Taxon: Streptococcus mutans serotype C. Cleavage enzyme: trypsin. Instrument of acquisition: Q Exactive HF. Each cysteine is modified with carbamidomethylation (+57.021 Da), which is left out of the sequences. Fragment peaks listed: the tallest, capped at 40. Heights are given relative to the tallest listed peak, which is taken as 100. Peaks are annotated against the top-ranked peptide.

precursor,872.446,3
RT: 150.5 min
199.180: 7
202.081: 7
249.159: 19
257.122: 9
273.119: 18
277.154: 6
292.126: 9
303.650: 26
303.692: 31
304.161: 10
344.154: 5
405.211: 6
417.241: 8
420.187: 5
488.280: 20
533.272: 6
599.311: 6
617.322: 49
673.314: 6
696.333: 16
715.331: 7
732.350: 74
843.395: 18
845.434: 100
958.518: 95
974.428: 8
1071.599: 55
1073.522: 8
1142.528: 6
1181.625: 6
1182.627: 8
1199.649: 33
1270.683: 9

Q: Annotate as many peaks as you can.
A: 304.161 -> y2 +ER; 417.241 -> y3 +L; 488.280 -> y4 +A; 617.322 -> y5 +E; 732.350 -> y6 +D; 845.434 -> y7 +I; 958.518 -> y8 +L; 1071.599 -> y9 +L; 1199.649 -> y10 +Q; 1270.683 -> y11 +A; 277.154 -> b2 +IY; 405.211 -> b3 +Q; 533.272 -> b4 +Q; 696.333 -> b5 +Y; 843.395 -> b6 +F; 974.428 -> b7 +M; 1073.522 -> b8 +V; 599.311 -> y5-H2O; 715.331 -> y6-NH3; 1182.627 -> y10-NH3; 1142.528 -> b9-H2O; 249.159 -> a2; 202.081 -> int SN; 257.122 -> int QQ; 273.119 -> int SNA; 292.126 -> int YQ; 344.154 -> int SNAA; 420.187 -> int YQQ

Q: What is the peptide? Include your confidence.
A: IYQQYFMVSNAAQLLIDEALER
ID confidence: high, 99%

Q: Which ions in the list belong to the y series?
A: y2, y3, y4, y5, y6, y7, y8, y9, y10 and y11.

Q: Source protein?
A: Alpha-1,4 glucan phosphorylase (glgP, A0AAX1K2T9), residues 241 to 262.

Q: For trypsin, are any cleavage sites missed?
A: None present.